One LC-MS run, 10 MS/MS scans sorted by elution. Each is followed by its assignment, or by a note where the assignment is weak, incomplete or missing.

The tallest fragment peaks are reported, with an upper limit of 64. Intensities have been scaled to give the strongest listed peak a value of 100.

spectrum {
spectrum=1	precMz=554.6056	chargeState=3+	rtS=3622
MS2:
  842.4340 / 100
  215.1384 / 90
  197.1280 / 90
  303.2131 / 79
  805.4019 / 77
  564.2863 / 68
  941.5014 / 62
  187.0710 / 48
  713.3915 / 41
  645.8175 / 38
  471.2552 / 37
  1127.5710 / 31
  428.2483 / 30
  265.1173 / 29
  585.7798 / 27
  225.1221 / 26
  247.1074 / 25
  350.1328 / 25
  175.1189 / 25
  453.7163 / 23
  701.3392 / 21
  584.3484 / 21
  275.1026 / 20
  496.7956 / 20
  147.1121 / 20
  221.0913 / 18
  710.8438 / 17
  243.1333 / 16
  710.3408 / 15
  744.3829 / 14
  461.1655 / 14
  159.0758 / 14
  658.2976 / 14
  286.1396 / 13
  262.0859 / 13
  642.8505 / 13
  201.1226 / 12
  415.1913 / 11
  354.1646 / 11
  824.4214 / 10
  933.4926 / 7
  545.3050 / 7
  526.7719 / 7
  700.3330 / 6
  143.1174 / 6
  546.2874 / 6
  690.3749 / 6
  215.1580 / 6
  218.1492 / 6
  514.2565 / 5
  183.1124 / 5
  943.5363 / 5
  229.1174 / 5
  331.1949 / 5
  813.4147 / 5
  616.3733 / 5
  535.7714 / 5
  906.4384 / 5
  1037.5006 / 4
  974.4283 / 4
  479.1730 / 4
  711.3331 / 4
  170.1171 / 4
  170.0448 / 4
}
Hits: unidentified
Neutral mass: 1660.795 Da

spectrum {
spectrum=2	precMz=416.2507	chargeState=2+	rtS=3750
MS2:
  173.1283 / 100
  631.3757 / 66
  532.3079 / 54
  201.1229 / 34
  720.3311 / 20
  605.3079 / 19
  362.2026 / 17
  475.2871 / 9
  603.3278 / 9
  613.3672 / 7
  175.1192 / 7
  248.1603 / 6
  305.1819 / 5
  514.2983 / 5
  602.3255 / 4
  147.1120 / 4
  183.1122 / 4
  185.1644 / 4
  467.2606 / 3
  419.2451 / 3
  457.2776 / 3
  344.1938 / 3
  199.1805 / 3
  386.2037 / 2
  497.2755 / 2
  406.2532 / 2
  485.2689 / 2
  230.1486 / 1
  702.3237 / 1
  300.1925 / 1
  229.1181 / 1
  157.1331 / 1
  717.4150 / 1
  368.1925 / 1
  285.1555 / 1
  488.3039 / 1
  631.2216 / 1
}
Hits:
1. SLVGLGGTK (98%)
Explained intensity: 79%; Neutral mass: 830.487 Da; Order not fixed by the main ion series: S1-L2
Ions assigned: y1 (147.1120) | a2 (173.1283) | b2-H2O (183.1122) | b2 (201.1229) | y2-H2O (230.1486) | y2 (248.1603) | int(GLGG) (285.1555) | b3 (300.1925) | y3 (305.1819) | y4-H2O (344.1938) | y4 (362.2026) | y5-H2O (457.2776) | y5 (475.2871) | y6-H2O (514.2983) | y6 (532.3079) | y7-H2O (613.3672) | y7 (631.3757)

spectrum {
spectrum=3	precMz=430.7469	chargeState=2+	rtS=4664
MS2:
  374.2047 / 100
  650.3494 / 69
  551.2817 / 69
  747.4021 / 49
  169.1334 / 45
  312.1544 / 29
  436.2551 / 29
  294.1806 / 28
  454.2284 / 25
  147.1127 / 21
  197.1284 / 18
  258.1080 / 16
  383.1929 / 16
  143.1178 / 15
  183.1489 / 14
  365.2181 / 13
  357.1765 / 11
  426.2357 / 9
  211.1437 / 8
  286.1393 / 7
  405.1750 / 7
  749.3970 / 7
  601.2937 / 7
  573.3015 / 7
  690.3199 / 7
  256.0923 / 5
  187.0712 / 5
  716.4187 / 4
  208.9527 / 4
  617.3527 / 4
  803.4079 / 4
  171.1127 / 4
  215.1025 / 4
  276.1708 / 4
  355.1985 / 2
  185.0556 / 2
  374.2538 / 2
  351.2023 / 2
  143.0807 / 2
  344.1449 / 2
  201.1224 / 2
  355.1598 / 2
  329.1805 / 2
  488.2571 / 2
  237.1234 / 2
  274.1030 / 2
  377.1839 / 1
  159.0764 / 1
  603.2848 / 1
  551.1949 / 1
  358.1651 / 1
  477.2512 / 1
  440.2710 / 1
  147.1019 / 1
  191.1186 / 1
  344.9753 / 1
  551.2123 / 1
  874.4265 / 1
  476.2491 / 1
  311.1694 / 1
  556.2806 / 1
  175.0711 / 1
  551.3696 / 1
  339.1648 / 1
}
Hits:
1. LPVDAAFK (98%)
Explained intensity: 84%; Neutral mass: 859.479 Da; Order not fixed by the main ion series: none
Ions assigned: int(AA) (143.0807) | y1 (147.1127) | int(DA-CO) (159.0764) | int(PV-CO) (169.1334) | a2 (183.1489) | int(DA) (187.0712) | int(PV) (197.1284) | b2 (211.1437) | int(VD) (215.1025) | int(DAA) (258.1080) | y2-H2O (276.1708) | int(VDA) (286.1393) | y2 (294.1806) | int(PVD) (312.1544) | int(VDAA) (357.1765) | y3 (365.2181) | y7²⁺ (374.2047) | int(PVDA) (383.1929) | int(DAAF) (405.1750) | y4 (436.2551) | int(PVDAA) (454.2284) | y5 (551.2817) | int(PVDAAF) (601.2937) | y6 (650.3494) | y7 (747.4021)

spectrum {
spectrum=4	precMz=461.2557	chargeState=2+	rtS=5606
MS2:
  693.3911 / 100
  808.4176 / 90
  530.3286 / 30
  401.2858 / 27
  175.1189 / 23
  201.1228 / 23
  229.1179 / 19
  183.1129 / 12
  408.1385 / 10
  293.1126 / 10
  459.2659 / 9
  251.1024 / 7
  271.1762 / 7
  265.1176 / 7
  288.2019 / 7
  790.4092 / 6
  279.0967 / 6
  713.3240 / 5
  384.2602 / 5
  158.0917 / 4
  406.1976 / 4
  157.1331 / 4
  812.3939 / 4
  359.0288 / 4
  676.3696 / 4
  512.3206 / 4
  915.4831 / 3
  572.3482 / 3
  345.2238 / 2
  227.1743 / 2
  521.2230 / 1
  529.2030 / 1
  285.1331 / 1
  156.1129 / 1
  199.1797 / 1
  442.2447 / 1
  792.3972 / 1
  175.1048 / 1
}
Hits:
1. DIYELIR (45%)
2. DIYEILR (45%)
Neutral mass: 920.497 Da
Ions assigned (best match): y1-NH3 (158.0917) | y1 (175.1189) | int(LI-CO) (199.1797) | a2 (201.1228) | int(LI) (227.1743) | b2 (229.1179) | int(YE-CO) (265.1176) | y2-NH3 (271.1762) | y2 (288.2019) | int(YE) (293.1126) | y3-NH3 (384.2602) | y3 (401.2858) | int(IYE) (406.1976) | y4-H2O (512.3206) | b4 (521.2230) | y4 (530.3286) | y5-NH3 (676.3696) | y5 (693.3911)

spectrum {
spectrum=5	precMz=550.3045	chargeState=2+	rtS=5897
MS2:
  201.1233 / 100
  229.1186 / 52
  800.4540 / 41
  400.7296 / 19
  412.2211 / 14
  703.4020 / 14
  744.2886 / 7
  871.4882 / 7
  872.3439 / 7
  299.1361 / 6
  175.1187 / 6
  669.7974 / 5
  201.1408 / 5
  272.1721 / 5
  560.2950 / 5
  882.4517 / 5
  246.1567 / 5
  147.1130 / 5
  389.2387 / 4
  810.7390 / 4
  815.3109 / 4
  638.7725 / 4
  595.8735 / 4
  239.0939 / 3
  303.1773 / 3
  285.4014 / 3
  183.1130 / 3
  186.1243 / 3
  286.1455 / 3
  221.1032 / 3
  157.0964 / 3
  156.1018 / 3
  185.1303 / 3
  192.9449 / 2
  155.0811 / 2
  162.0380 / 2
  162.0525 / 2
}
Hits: unassigned
Neutral mass: 1098.594 Da

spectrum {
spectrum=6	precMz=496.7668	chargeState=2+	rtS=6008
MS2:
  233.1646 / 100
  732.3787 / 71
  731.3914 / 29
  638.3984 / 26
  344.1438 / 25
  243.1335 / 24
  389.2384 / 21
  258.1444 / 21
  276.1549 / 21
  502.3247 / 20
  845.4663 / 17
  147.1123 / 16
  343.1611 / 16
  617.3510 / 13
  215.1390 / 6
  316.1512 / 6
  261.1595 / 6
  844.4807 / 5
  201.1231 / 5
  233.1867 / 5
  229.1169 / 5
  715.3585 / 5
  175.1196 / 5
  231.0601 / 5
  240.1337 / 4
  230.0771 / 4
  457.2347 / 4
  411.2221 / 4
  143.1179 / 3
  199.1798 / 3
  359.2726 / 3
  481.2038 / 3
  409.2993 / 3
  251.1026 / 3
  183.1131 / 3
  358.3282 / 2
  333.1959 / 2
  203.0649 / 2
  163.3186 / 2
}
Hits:
1. FIDDLLEK (50%)
2. FIDDLIEK (50%)
Neutral mass: 991.519 Da
Ions assigned (best match): y1 (147.1123) | int(ID-CO) (201.1231) | int(DD-CO) (203.0649) | int(LE-CO) (215.1390) | int(ID) (229.1169) | int(DD) (231.0601) | a2 (233.1646) | int(LE) (243.1335) | y2-H2O (258.1444) | b2 (261.1595) | y2 (276.1549) | int(IDD) (344.1438) | y3 (389.2384) | y4 (502.3247) | y5 (617.3510) | y6-NH3 (715.3585) | y6 (732.3787) | y7 (845.4663)

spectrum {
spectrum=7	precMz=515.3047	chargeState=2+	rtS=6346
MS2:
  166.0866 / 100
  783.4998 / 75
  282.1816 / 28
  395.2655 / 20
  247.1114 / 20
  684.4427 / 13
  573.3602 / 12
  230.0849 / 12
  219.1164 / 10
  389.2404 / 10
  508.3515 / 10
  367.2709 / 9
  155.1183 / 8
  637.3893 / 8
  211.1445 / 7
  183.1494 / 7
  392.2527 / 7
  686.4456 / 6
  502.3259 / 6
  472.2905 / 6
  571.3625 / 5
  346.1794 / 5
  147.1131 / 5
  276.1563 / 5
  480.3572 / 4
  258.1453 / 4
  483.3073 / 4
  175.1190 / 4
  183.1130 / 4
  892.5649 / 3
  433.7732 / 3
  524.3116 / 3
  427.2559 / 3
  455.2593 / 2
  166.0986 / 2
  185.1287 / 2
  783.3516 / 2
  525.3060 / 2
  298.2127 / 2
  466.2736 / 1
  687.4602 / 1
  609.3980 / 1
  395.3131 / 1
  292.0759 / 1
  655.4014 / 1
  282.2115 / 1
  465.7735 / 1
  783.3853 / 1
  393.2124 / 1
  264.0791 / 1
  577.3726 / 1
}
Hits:
1. VM(ox)PLALLEK (99%)
Explained intensity: 54%; Neutral mass: 1028.595 Da; Order not fixed by the main ion series: none
Ions assigned: y1 (147.1131) | b2-CH4SO (183.1130) | a2 (219.1164) | b2 (247.1114) | y2-H2O (258.1453) | y2 (276.1563) | int(PLA) (282.1816) | int(LAL) (298.2127) | y3 (389.2404) | y7²⁺ (392.2527) | int(PLAL) (395.2655) | int(ALLE) (427.2559) | y8-CH4SO²⁺ (433.7732) | y8²⁺ (465.7735) | y8²⁺ 13C (466.2736) | p-CH4SO²⁺ (483.3073) | y4 (502.3259) | int(PLALL) (508.3515) | y5 (573.3602) | b6-CH4SO (577.3726) | int(PLALLE) (637.3893) | y6 (686.4456) | y7 (783.4998)

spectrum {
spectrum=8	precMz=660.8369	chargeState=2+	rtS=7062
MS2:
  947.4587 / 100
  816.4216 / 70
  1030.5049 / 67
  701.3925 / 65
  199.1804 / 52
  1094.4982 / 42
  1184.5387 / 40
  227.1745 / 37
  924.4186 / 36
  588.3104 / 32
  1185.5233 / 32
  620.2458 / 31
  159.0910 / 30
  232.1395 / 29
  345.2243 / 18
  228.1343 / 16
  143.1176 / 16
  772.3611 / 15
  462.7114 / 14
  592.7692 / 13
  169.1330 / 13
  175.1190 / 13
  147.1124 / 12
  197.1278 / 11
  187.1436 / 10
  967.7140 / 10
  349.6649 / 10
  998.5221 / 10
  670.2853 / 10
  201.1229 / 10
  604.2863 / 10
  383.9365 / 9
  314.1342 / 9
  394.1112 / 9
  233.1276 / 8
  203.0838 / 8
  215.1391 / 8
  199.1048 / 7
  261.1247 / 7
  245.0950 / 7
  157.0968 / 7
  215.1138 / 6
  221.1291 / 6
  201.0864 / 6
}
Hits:
1. LLM(ox)MDLNEIGR (98%)
Explained intensity: 52%; Neutral mass: 1319.659 Da; Order not fixed by the main ion series: N7-E8
Ions assigned: y1 (175.1190) | a2 (199.1804) | y2-NH3 (215.1138) | b2 (227.1745) | int(LN) (228.1343) | y2 (232.1395) | int(LM(ox)) (261.1247) | y3 (345.2243) | int(M(ox)MD) (394.1112) | y5 (588.3104) | y10²⁺ (604.2863) | y6 (701.3925) | y7 (816.4216) | y8 (947.4587) | y9 (1094.4982)

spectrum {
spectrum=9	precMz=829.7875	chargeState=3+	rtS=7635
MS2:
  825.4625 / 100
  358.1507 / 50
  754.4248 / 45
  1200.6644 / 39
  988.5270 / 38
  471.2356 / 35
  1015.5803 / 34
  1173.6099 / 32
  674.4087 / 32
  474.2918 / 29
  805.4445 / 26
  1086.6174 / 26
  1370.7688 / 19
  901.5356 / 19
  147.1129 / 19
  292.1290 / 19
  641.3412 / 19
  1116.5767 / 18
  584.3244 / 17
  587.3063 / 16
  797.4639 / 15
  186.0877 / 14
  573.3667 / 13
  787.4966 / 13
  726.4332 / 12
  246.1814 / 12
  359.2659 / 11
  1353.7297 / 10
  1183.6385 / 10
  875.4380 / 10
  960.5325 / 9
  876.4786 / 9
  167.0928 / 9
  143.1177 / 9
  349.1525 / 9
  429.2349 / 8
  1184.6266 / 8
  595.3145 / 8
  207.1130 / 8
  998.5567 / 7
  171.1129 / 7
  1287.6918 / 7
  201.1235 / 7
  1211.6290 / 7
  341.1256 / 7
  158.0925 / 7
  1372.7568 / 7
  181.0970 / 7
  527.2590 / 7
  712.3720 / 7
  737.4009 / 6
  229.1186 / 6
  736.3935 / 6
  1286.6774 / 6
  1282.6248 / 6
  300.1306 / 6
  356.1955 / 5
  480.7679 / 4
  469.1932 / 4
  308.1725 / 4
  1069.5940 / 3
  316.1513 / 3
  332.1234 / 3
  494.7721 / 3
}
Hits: unidentified
Neutral mass: 2486.341 Da

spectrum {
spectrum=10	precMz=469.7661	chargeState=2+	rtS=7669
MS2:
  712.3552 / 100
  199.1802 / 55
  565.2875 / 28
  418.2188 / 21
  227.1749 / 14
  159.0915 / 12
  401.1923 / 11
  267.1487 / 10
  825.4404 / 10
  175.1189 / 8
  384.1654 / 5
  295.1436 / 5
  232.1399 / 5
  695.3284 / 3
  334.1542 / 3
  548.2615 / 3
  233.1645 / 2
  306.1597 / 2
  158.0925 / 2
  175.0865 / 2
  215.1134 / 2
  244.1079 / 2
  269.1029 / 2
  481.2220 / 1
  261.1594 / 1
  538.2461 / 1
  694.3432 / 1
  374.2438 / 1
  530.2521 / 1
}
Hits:
1. IIFRSM(ox)R (75%)
Neutral mass: 937.518 Da
Ions assigned: y1-NH3 (158.0925) | y1 (175.1189) | a2 (199.1802) | b2 (227.1749) | int(IF-CO) (233.1645) | int(IF) (261.1594) | b3 (374.2438) | int(FRSM(ox)) (538.2461) | y4-NH3 (548.2615) | y4 (565.2875) | y5-H2O (694.3432) | y5-NH3 (695.3284) | y5 (712.3552) | y6 (825.4404)

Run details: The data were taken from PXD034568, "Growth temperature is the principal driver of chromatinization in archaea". The sample: organism: Methanomassiliicoccus luminyensis; strain: DSM 25720; material: cells; extract: whole cell extract; time: 10 days growth. Proteins were digested with trypsin. Mass spectrometer: Q Exactive. Fragmentation method: HCD.